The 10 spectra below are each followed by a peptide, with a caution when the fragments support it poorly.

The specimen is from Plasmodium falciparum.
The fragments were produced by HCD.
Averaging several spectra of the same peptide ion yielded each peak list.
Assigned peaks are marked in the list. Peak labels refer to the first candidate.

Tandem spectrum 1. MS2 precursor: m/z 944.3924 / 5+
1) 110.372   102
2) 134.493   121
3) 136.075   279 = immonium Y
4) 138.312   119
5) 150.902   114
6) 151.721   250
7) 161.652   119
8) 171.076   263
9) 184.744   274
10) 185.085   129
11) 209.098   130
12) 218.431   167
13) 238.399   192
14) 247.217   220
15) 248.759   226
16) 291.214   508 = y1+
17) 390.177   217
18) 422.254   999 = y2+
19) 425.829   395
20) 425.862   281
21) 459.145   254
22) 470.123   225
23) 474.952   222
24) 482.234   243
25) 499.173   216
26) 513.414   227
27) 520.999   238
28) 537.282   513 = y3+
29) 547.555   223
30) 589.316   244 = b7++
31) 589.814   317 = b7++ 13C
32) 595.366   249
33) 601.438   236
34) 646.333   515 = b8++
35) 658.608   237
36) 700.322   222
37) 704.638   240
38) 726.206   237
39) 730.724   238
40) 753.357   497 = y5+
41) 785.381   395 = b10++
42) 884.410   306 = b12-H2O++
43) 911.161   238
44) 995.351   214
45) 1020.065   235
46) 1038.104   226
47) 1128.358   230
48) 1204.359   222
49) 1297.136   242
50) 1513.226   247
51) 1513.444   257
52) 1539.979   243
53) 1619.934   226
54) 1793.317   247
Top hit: [+144.1021]-NNK[+144.1021]FEQQNYDESYM[+15.9949]DDDYEQNEEFNDNNQSEDMK[+144.1021] (tentative, 60%)

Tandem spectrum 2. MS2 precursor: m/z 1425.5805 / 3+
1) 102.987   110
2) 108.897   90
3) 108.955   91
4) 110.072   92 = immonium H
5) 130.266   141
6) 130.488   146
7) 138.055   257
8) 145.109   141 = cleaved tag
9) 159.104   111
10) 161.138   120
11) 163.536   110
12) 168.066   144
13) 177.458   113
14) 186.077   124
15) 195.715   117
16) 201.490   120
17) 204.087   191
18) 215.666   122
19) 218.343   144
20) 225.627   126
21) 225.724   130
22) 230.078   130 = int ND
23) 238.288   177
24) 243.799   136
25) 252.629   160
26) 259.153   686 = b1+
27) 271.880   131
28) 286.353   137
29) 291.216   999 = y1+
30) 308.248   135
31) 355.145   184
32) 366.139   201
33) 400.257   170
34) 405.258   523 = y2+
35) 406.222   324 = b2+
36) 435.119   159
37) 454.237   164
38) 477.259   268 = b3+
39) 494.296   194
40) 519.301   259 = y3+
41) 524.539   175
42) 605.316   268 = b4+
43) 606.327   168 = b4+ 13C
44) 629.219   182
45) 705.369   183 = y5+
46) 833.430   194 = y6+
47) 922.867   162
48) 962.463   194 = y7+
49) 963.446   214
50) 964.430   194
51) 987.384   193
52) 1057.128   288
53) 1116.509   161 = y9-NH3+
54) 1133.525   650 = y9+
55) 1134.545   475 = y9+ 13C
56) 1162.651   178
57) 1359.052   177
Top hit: [+144.1021]-NFAQENDET[+79.9663]HGEDNDELTDEEQDELGNEQGENNK[+144.1021] (leaning, 75%) / [+144.1021]-NFAQENDETHGEDNDELT[+79.9663]DEEQDELGNEQGENNK[+144.1021] (doubtful, 15%)

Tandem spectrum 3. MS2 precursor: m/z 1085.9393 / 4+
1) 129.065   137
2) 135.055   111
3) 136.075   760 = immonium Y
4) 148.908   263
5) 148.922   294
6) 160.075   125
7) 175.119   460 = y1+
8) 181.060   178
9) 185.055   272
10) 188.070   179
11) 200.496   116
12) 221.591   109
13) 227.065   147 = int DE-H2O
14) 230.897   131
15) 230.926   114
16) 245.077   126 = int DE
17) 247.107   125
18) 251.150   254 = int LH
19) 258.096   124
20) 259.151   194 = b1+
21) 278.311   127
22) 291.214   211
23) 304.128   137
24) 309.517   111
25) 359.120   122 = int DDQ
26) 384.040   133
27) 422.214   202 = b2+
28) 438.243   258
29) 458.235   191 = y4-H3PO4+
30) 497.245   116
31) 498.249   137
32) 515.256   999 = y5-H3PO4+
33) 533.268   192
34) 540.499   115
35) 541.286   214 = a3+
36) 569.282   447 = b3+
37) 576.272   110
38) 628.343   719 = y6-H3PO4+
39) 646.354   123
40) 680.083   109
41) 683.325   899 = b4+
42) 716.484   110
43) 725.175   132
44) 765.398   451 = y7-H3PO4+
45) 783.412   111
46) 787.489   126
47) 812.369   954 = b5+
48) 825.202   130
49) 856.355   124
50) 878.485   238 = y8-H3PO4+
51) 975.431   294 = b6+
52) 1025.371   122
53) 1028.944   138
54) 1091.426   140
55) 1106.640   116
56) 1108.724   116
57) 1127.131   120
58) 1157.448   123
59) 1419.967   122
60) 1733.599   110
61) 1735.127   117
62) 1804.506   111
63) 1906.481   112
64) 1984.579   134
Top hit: [+144.1021]-NYFNEYDEDDQYENNNNNNHSNNNNMLHLGS[+79.9663]VDR (fairly confident, 90%)
Modifications: an iTRAQ 4-plex tag on the N-terminus and phosphorylation on S31
Monoisotopic mass: 4339.7281 Da
From protein: Protein DOP1 homolog PFC0245c (PFC0245c, O97239)
Protein positions: 573-606
Taxon: Plasmodium falciparum

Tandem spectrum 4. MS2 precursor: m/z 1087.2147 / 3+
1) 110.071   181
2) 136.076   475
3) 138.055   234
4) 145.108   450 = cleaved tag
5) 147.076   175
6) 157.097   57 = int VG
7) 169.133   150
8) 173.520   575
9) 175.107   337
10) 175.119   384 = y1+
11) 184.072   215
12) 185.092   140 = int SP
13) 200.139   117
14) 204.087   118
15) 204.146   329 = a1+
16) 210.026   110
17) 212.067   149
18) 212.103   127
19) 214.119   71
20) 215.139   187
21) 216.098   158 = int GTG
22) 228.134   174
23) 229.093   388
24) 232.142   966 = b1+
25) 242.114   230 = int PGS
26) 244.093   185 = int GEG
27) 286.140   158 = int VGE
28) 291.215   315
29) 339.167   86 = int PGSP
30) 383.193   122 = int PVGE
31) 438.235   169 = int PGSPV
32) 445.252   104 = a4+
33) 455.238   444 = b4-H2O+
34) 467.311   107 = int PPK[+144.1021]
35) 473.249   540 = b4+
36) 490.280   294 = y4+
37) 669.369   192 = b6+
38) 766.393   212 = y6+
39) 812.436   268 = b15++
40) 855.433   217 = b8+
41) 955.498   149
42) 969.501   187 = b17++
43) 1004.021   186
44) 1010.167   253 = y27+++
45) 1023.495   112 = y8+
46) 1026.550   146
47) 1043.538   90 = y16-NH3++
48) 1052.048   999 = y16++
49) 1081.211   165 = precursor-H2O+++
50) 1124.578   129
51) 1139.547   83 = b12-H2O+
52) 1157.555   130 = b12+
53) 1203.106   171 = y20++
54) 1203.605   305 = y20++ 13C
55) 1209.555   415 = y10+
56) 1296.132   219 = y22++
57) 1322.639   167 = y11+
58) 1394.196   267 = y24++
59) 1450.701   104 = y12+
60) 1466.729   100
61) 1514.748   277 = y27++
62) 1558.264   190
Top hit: [+144.1021]-SPGSPVGEGTGSPPK[+144.1021]WQIGEQEFEALMR (fairly confident, 90%)
Modifications: an iTRAQ 4-plex tag on the N-terminus and an iTRAQ 4-plex tag on K15
Monoisotopic mass: 3258.6223 Da

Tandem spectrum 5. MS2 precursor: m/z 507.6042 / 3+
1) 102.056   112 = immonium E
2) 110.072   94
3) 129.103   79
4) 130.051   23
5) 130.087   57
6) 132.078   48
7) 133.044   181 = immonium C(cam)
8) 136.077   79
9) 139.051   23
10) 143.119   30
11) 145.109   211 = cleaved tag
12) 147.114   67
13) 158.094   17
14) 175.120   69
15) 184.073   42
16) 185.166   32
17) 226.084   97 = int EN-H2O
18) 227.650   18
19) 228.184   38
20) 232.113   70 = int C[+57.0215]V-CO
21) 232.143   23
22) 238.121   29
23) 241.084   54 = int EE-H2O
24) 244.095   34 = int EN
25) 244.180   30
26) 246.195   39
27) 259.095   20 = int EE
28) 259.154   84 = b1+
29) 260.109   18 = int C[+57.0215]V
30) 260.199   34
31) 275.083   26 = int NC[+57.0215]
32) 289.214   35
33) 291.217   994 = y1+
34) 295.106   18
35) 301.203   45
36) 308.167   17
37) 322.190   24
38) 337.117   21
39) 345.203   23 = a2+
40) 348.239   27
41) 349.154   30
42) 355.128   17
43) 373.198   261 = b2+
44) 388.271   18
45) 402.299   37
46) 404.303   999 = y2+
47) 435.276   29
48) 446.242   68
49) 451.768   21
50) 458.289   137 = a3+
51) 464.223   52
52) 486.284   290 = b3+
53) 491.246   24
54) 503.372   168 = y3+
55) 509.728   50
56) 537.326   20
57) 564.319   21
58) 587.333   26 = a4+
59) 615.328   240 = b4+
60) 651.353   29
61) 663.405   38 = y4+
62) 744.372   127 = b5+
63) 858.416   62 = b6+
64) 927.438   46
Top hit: [+144.1021]-NNLEENC[+57.0215]VIK[+144.1021] (confident, 99%)
Modifications: an iTRAQ 4-plex tag on the N-terminus, carbamidomethylation on C7 and an iTRAQ 4-plex tag on K10
Monoisotopic mass: 1519.7908 Da

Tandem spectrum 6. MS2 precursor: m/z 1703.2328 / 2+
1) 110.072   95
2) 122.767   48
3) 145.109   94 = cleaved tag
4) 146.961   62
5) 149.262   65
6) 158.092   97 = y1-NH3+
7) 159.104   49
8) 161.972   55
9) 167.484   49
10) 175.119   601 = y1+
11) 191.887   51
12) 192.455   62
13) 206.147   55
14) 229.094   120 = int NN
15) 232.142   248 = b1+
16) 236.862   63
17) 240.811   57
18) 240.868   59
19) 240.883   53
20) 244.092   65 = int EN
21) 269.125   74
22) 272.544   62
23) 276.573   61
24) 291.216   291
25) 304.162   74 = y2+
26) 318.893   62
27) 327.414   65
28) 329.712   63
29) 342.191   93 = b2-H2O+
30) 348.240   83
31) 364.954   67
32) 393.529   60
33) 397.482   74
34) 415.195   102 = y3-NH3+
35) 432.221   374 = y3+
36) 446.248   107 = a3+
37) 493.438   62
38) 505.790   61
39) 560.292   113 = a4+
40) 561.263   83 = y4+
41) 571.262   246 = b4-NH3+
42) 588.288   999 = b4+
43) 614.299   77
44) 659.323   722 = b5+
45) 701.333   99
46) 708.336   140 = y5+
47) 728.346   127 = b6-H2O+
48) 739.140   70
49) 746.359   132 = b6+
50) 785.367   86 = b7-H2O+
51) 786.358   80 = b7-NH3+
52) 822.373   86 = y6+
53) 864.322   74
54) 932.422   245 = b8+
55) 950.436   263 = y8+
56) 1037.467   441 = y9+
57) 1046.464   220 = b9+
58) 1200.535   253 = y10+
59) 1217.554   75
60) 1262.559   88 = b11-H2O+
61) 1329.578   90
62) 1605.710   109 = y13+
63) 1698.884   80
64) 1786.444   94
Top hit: [+144.1021]-SQNNASGENFSQMNFYNQYSGANFEQER (confident, 99%)
Modifications: an iTRAQ 4-plex tag on the N-terminus
Monoisotopic mass: 3404.4510 Da

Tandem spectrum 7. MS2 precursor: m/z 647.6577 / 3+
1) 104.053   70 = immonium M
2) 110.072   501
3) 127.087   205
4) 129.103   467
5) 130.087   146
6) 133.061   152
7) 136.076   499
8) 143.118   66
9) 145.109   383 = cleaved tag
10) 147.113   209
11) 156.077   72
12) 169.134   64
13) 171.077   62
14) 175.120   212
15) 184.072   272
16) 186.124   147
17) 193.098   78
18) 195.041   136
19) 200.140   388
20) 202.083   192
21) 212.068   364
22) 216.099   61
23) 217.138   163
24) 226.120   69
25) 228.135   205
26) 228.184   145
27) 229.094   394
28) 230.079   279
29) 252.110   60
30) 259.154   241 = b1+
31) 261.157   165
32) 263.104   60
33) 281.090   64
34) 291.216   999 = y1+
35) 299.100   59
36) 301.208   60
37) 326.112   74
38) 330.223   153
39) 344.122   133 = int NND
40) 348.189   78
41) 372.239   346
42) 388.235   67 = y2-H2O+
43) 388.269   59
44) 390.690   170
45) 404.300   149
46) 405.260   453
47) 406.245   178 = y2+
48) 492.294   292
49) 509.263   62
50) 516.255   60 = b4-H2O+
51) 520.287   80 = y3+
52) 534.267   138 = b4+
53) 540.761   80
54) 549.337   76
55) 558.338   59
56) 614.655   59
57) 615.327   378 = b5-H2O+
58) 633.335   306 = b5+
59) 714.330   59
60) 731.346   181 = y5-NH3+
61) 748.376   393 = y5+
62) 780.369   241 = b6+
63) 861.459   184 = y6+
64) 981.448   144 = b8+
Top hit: [+144.1021]-NTSSVM[+15.9949]SNVINNNDK[+144.1021] (confident, 99%)
Modifications: an iTRAQ 4-plex tag on the N-terminus, oxidation on M6 and an iTRAQ 4-plex tag on K15
Monoisotopic mass: 1939.9513 Da

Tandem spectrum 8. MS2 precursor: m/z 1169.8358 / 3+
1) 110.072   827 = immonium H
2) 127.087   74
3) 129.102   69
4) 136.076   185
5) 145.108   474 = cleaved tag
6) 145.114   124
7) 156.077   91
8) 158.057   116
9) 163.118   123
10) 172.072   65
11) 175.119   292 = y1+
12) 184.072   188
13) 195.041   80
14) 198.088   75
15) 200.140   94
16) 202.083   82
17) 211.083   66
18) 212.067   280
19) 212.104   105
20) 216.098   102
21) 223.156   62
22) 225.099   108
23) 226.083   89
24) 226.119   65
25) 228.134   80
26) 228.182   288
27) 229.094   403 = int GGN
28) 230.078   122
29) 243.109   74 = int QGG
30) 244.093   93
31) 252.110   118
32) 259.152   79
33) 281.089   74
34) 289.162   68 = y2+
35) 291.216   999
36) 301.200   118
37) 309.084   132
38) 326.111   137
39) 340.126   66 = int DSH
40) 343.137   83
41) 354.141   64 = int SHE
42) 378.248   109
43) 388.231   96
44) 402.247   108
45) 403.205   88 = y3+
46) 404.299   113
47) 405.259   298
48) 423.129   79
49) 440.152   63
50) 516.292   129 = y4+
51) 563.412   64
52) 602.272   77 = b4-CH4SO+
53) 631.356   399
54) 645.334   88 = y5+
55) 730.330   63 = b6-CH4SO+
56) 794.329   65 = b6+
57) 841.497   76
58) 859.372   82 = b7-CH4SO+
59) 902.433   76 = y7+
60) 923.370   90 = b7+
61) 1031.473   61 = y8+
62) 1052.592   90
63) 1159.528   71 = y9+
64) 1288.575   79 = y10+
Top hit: [+144.1021]-M[+15.9949]MNEGAEIQM[+15.9949]NQGGNVDSHEQEQEEINNR (tentative, 60%) / [+144.1021]-MM[+15.9949]NEGAEIQM[+15.9949]NQGGNVDSHEQEQEEINNR (doubtful, 30%)

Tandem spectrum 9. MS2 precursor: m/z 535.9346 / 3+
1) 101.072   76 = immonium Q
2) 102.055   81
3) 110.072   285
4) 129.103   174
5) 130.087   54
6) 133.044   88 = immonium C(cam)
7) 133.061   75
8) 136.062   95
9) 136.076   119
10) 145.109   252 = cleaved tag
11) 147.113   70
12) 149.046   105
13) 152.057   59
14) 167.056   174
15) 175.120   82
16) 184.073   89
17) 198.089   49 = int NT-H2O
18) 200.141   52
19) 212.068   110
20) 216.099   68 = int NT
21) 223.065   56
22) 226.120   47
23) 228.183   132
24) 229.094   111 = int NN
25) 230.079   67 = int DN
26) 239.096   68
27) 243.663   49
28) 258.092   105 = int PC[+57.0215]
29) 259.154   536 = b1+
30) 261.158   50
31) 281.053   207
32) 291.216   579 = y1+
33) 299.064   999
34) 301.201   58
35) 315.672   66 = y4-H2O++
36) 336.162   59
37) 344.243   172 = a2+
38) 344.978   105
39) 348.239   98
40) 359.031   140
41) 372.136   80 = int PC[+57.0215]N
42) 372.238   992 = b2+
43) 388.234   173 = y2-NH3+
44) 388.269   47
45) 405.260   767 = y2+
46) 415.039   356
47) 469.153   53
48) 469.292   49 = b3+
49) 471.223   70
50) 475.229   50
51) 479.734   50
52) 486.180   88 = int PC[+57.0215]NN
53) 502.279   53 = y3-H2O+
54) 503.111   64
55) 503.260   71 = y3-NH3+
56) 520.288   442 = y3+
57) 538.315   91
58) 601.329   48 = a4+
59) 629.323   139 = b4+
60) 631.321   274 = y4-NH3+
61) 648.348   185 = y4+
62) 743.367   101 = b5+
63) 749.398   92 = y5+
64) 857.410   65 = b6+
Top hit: [+144.1021]-NIPC[+57.0215]NNTQDNK[+144.1021] (confident, 99%)
Modifications: an iTRAQ 4-plex tag on the N-terminus, carbamidomethylation on C4 and an iTRAQ 4-plex tag on K11
Monoisotopic mass: 1604.7820 Da

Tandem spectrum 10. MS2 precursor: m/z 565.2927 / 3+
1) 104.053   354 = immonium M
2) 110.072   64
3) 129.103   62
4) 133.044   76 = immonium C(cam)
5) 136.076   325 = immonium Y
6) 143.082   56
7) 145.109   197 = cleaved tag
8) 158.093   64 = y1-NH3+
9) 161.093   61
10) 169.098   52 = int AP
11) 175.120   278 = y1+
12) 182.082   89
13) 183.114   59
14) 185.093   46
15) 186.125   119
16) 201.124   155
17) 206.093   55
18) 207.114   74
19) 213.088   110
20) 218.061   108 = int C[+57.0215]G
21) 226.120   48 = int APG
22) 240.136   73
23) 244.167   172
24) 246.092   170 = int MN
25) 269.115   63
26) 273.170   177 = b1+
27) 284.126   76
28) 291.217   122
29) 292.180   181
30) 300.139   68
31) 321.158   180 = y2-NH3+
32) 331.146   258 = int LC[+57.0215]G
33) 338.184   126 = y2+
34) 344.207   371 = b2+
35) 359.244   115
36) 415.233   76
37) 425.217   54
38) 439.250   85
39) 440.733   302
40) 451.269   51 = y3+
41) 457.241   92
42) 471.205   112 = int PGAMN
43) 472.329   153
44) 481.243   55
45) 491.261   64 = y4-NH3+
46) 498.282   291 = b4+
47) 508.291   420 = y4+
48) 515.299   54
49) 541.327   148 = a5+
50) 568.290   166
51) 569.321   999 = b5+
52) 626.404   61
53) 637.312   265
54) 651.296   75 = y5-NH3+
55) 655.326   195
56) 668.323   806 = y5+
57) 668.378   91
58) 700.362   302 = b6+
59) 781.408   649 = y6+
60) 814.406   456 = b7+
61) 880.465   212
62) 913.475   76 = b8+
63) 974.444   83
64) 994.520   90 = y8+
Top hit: [+144.1021]-QAPGAMNVLC[+57.0215]GLYR (confident, 99%)
Modifications: an iTRAQ 4-plex tag on the N-terminus and carbamidomethylation on C10
Monoisotopic mass: 1692.8562 Da